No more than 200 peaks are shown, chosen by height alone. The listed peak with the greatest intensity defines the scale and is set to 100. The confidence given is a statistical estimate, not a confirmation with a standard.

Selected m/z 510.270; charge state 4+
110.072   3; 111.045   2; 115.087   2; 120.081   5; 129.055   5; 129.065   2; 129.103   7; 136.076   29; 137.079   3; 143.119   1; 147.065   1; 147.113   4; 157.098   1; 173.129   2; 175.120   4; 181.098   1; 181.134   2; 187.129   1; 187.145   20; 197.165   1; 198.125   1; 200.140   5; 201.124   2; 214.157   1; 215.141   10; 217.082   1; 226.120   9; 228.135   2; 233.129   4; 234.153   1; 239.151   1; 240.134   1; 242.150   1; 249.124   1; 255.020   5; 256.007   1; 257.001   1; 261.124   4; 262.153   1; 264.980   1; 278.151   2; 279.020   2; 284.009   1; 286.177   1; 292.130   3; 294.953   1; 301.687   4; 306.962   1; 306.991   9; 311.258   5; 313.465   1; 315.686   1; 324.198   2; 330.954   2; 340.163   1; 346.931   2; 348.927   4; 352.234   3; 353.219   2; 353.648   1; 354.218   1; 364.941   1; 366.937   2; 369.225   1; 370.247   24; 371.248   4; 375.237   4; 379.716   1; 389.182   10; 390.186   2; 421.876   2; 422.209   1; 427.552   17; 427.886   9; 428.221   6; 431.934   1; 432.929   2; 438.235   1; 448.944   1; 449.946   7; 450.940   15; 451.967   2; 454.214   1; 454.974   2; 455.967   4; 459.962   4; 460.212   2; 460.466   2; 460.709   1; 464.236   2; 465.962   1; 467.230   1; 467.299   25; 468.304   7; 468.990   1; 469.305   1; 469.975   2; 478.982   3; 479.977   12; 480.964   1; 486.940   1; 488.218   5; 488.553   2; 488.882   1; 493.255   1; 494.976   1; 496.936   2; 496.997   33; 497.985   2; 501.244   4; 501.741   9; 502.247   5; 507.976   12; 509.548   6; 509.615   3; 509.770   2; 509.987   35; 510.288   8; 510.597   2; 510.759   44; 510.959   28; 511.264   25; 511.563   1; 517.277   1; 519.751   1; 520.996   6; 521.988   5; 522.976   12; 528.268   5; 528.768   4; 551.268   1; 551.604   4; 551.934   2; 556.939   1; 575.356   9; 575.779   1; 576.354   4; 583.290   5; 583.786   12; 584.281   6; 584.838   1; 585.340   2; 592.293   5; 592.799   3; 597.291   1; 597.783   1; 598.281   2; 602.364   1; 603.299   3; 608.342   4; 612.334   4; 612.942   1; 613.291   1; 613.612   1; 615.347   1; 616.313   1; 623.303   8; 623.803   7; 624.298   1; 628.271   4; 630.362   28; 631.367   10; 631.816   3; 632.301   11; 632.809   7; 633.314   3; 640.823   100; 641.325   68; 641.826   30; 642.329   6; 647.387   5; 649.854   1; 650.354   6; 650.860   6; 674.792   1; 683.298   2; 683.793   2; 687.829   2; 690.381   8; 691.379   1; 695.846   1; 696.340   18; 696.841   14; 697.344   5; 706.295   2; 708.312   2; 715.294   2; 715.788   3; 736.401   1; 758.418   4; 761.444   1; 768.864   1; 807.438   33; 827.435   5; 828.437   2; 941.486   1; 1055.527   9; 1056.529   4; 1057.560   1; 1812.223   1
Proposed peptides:
* KQIPYQPQNNHDSLLSR - 99%
Chemical formula: C88H140N28O28 | Monoisotopic mass: 2037.0392 Da | Backbone bonds with an ion: 13 of 16 | Stretches of unproven order: K1-I3, S13-L14
Peak identities: 640.82 -> y11++ | 641.33 -> y11++ iso1 | 641.83 -> y11++ iso2 | 136.08 -> Imm-Y | 630.36 -> b5 | 467.30 -> b4 | 370.25 -> b3 | 696.34 -> y12-NH3++ | 427.55 -> y11+++ | 696.84 -> y12-NH3++ iso1 | 583.79 -> y10-NH3++ | 631.37 -> b5 iso1 | 389.18 -> internal PYQ | 575.36 -> y5 | 1055.53 -> y9 | 427.89 -> y11+++ iso1 | 226.12 -> internal QP | 690.38 -> y6 | 468.30 -> b4 iso1 | 428.22 -> y11+++ iso2 | 642.33 -> y11++ iso3 | 697.34 -> y12-NH3++ iso2 | 528.27 -> y9++ | 583.29 -> y10-H2O++ | 827.44 -> y7 | 592.29 -> y10++ | 120.08 -> b2-H2O++ | 528.77 -> y9++ iso1 | 576.35 -> y5 iso1 | 1056.53 -> y9 iso1 | 233.13 -> internal PY-CO | 758.42 -> b6 | 261.12 -> internal PY | 175.12 -> y1 | 371.25 -> b3 iso1 | 375.24 -> y3 | 137.08 -> Imm-Y iso1 | 592.80 -> y10++ iso1 | 110.07 -> Imm-H | 631.82 -> y11-H2O++ | 352.23 -> b3-H2O | 292.13 -> internal YQ | 201.12 -> internal SL | 390.19 -> internal PYQ iso1 | 706.30 -> internal PQNNHD | 353.22 -> b3-NH3 | 828.44 -> y7 iso1 | 173.13 -> internal SL-CO | 602.36 -> a5 | 556.94 -> y14+++ | 691.38 -> y6 iso1 | 242.15 -> internal QI | 695.85 -> y12-H2O++ | 340.16 -> internal PQN | 262.15 -> y2 | 519.75 -> y9-NH3++ | 315.69 -> b5++ | 941.49 -> y8 | 240.13 -> b2-NH3 | 469.31 -> b4 iso2 | 379.72 -> b6++ | 214.16 -> internal QI-CO | 239.15 -> b2-H2O | 198.13 -> internal QP-CO | 234.15 -> b4++

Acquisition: Source species: Homo sapiens. The experiment used HCD for fragmentation.